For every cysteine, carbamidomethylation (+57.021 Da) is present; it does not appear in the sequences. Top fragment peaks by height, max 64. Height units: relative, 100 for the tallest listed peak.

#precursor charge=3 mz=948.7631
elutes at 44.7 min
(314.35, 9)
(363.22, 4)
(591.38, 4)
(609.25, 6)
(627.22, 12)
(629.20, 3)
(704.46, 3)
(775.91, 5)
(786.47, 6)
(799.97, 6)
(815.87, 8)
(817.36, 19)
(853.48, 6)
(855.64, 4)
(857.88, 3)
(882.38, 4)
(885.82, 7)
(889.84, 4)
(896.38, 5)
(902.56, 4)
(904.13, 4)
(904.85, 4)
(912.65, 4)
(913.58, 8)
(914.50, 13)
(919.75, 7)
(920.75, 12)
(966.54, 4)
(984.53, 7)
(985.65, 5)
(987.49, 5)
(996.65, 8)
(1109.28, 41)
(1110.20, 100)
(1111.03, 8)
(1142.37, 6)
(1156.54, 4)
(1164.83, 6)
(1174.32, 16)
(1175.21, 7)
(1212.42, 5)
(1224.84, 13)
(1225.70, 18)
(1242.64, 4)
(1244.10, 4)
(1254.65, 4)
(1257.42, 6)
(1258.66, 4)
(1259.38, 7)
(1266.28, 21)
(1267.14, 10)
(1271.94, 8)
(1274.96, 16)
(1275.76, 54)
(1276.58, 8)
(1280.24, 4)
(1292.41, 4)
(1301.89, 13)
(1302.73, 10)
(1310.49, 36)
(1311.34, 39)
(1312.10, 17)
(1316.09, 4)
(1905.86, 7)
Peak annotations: 314.35 -> y2 or b6²⁺, 609.25 -> b6-H2O, 627.22 -> b6, 704.46 -> y11²⁺, 786.47 -> y6, 817.36 -> y13²⁺, 853.48 -> b8, 966.54 -> y8-H2O, 984.53 -> y8, 987.49 -> y16-H2O²⁺, 996.65 -> y16²⁺, 1109.28 -> y18²⁺, 1174.32 -> y19²⁺, 1224.84 -> y20²⁺, 1266.28 -> b22²⁺ or y21-H2O²⁺, 1274.96 -> y21²⁺, 1301.89 -> y22-H2O²⁺, 1310.49 -> y22²⁺
Top candidate: SHATTEPEQTEPEQR[Label:13C(6)15N(4)]EPTPYPDER[Label:13C(6)15N(4)], 99%
Molecular formula: C106[13C]12H178N26[15N]8O47
Monoisotopic mass: 2843.2749 Da
Share of listed intensity explained: 34%
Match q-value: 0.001
Protein: Microtubule-associated protein 1A (MAP1A, P78559)
Residues: 1940-1963
Organism: Homo sapiens
Neutral mass: 2843.267 Da
Stretches of unproven order: S1-H2, P7-E8, Q9-E11, P12-E13, Q14-E16, P17-T18, P19-R24

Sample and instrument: The material is from Homo sapiens. Conditions of this sample: strain: RPE-1; material: cell lysate; extract: GFP nanotrap immunoprecipitation; silac channels: GFP (light), GFP-SNX3 (medium), GFP-SNX12 (heavy). Protein digestion was performed with trypsin. Fragmentation: CID; instrument: LTQ Orbitrap Velos. Fragment tolerance: 0.5 m/z.